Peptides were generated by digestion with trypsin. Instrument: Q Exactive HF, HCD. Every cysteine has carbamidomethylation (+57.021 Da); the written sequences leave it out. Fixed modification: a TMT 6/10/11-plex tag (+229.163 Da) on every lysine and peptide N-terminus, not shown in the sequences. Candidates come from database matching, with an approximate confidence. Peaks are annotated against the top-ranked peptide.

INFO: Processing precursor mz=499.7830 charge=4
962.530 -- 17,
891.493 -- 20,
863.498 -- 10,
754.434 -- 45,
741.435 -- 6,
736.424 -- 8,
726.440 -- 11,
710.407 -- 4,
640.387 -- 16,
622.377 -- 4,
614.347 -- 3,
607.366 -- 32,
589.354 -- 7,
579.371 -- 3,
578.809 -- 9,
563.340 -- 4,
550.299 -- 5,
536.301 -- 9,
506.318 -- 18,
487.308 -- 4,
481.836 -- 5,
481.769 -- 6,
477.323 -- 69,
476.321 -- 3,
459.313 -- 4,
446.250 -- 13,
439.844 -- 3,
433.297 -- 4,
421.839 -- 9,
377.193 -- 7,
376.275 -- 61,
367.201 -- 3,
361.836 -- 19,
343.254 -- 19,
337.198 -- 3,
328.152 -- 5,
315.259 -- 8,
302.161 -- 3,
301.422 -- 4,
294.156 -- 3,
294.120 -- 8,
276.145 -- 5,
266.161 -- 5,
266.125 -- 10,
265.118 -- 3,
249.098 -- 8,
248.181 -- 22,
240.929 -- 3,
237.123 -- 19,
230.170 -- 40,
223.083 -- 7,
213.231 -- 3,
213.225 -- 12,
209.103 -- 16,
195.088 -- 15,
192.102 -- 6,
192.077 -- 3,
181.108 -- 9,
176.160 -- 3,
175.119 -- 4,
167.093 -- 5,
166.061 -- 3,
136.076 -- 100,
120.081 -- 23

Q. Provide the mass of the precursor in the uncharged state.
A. M = (m/z − 1.00728) × 4 = 1995.103 Da.

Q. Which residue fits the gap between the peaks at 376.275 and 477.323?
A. Spacing 101.048 -> threonine (T), residue mass 101.048.

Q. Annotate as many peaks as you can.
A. y1 +K 376.275, y2 +T 477.323, y3 +Y 640.387, y4 +T 741.435, b1 +I 343.254, b2 +Y 506.318, b3 +T 607.366, b4 +F 754.434, b5 +H 891.493, b5^2+ 446.250, b6 +A 962.530, b6^2+ 481.769, b7^2+ +H 550.299, b7^3+ 367.201, b8^2+ +G 578.809, y2-H2O 459.313, y3-H2O 622.377, b3-H2O 589.354, b4-H2O 736.424, a1 315.259, a3 579.371, a4 726.440, a5 863.498, int(HG-CO) 167.093, int(HA-CO) 181.108, int(HG) 195.088, int(HA) 209.103, int(YT-CO) 237.123, int(YT) 265.118, int(AHG) 266.125, int(HGV) 294.156, F immonium 120.081, Y immonium 136.076, whole tag 230.170

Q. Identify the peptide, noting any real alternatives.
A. IYTFHAHGVTYTK (99%)

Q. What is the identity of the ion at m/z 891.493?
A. m/z 891.493 is identified as b5, representing the first 5 residues (IYTFH), charge 1+.

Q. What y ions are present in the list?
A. y1, y2, y3 and y4.